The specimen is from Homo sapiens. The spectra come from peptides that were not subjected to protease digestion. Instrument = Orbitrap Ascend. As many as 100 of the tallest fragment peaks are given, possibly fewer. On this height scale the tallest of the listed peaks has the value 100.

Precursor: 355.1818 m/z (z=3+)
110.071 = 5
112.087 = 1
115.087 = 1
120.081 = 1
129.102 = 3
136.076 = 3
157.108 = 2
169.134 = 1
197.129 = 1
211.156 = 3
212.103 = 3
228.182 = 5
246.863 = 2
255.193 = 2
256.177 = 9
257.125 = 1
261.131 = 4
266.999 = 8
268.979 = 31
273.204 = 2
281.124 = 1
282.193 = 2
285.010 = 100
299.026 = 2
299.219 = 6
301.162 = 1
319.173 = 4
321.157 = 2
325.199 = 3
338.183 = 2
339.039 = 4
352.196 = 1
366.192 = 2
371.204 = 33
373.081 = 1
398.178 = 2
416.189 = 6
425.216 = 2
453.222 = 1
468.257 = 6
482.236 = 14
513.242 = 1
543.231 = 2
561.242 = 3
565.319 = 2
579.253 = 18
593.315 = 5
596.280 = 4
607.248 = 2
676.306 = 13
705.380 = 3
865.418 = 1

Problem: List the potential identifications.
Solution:
- RVDPNGSRY (0.99)

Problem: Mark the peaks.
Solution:
imm(R-NH3) 112.087
b2-NH3^2 120.081
imm(Y) 136.076
a2 228.182
b2 256.177
int. GSR 301.162
y2-NH3 321.157
y2 338.183
b3 371.204
y3 425.216
b4 468.257
y4 482.236
y5-NH3 579.253
y5 596.280
y6-NH3 676.306

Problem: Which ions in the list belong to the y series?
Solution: y2, y3, y4 and y5.

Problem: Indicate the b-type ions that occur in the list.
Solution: b2, b3 and b4.

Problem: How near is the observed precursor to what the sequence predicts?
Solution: Against the calculated m/z of 355.1808, the error is +2.7 ppm.